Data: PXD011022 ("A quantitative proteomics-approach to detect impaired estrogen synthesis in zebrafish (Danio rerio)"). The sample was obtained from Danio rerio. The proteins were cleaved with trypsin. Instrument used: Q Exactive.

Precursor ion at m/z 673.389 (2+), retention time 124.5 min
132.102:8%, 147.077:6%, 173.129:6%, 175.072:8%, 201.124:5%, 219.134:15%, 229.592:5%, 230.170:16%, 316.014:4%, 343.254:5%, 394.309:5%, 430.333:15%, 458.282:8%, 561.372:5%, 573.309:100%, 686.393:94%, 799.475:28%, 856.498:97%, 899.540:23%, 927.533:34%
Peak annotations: b3 573.309 | b6 856.498 | b4 686.393 | b7 927.533 | b5 799.475 | a7 899.540 | tag ion 230.170 | y2 219.134 | int. SS 175.072 | b2 458.282 | y1 132.102 | int. SS-CO 147.077 | y2-H2O 201.124 | b1 343.254
Peptide call: (tmt)-IDDLLGALSSL
Reliability: 0.99
Theoretical neutral mass: 1344.7703 Da
Explained intensity: 92%
Bond coverage: 9 of 10
Neutral mass: 1344.763 Da
Stretches of unproven order: L8-S9